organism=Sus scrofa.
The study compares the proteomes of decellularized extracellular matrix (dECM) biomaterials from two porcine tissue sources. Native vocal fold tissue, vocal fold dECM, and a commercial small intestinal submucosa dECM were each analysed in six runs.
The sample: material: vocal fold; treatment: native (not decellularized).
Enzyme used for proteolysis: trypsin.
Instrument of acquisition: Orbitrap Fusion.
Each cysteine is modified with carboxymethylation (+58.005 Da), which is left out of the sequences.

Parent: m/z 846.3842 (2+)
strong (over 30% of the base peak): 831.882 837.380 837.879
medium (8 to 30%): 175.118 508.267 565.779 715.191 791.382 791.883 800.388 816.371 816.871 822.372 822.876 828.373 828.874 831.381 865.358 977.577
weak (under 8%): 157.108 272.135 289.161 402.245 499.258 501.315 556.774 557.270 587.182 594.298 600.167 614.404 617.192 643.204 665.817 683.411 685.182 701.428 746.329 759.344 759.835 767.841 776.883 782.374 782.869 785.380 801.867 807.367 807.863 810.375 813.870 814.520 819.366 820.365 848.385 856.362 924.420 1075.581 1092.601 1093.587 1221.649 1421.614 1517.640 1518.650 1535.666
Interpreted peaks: 175.118 is y1 +R; 289.161 is y2 +N; 402.245 is y3 +L; 501.315 is y4 +V; 614.404 is y5 +L; 701.428 is y6 +S; 814.520 is y7 +L; 977.577 is y8 +Y; 1092.601 is y9 +D; 665.817 is y11^2+ +AE(ca); 746.329 is y12^2+ +C; 600.167 is b5; 715.191 is b6 +D; 1517.640 is b13; 157.108 is y1-18; 272.135 is y2-17; 683.411 is y6-18; 1075.581 is y9-17; 837.380 is prec-18^2+; 837.879 is prec-17^2+; 1518.650 is b13 isotope
Potential peptides:
1. LSCAEDYLSLVLNR, carrying a calcium ion in place of two protons (+37.947 Da) at an undetermined site (good, 90%)
Observed mass: 1690.754 Da